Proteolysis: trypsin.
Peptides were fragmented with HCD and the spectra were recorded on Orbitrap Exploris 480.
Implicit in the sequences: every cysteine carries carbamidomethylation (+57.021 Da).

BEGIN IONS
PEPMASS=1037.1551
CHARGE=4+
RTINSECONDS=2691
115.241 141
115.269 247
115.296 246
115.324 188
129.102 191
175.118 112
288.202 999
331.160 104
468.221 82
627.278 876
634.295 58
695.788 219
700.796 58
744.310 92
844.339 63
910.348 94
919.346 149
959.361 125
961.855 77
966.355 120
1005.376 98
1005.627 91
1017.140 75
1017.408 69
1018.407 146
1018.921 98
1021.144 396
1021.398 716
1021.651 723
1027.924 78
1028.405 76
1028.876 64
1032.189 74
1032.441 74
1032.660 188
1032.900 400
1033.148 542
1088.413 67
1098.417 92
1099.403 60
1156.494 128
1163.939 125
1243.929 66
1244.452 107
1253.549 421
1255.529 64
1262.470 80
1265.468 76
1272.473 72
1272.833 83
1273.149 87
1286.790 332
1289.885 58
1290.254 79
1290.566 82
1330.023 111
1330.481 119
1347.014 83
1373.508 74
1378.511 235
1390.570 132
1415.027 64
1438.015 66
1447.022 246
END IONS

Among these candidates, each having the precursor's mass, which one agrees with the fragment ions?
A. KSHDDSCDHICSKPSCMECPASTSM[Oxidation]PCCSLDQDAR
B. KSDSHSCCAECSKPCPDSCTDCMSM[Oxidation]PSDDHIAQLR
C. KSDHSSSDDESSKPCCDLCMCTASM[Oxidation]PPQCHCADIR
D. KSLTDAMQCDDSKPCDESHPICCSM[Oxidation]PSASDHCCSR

C.

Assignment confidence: very high, 98%
Fragment annotation:
| m/z | ion |
|---|---|
| 175.12 | y1 |
| 288.20 | y2 |
| 331.16 | b3 |
| 468.22 | b4 |
| 627.28 | y10++ |
| 634.30 | y5 |
| 695.79 | b13++ |
| 700.80 | y11++ |
| 744.31 | b14++ |
| 844.34 | b8 |
| 919.35 | y22+++ |
| 959.36 | b9 |
| 961.86 | b17++ |
| 1018.41 | b18++ |
| 1032.66 | precursor-H2O++++ |
| 1032.90 | precursor-NH3++++ |
| 1033.15 | precursor-NH3++++ iso1 |
| 1088.41 | b10 |
| 1098.42 | b19++ |
| 1156.49 | y9 |
| 1163.94 | b20++ |
| 1244.45 | b12-H2O |
| 1253.55 | y10 |
| 1262.47 | b12 |
| 1272.47 | y32+++ |
| 1286.79 | b33+++ |
| 1373.51 | b24++ |
| 1378.51 | y22++ |
| 1390.57 | b13 |
| 1438.02 | b25-H2O++ |
| 1447.02 | b25++ |